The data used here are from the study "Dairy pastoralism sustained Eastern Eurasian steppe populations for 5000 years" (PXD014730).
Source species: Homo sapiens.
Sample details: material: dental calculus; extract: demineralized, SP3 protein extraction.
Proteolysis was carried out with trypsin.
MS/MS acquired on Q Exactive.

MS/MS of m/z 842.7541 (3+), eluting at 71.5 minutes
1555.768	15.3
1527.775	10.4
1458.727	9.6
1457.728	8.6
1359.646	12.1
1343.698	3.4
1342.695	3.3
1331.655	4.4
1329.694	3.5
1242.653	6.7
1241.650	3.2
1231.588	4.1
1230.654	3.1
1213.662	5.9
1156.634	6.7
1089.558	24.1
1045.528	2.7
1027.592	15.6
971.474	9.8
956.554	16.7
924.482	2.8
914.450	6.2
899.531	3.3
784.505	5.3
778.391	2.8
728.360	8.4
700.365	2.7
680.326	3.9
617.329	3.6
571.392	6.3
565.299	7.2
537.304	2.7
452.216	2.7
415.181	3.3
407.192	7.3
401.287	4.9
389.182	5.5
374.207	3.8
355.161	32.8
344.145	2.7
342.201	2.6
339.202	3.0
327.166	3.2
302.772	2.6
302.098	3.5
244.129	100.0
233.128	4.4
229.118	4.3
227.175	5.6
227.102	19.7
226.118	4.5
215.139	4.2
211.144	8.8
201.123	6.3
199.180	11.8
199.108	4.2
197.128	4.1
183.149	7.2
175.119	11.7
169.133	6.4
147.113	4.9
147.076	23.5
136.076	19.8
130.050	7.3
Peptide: IGRFGYGYGPYQPVPEQPLYPQ
Estimated probability: 0.90
PTMs: none
Calculated mass: 2525.2379 Da
Error: +1.0 ppm
Explained intensity: 63%
From protein: Statherin (STATH, P02808)
Position in protein: 30-51
Taxon: Homo sapiens
Specificity: one end was not made by the enzyme
Order not shown by the fragments: I1-Y8, P13-V14, P15-Q17, P18-L19
Fragment ions: y1-NH3 130.050, immonium Y 136.076, y1 147.076, internal-PV-CO 169.133, internal-PL-CO 183.149, internal-PV 197.128, internal-PL 211.144, y2-H2O 226.118, y2-NH3 227.102, y2 244.129, internal-QPL 339.202, internal-PEQ 355.161, internal-PLY 374.207, y3-H2O 389.182, y3 407.192, internal-PEQP 452.216, internal-PEQPL 565.299, y5 617.329, b12++ 680.326, y6-NH3 728.360, b14++ 778.391, b8 914.450, b9 971.474, b11 1231.588, a12 1331.655, b12 1359.646, y12 1458.727, a14 1527.775, b14 1555.768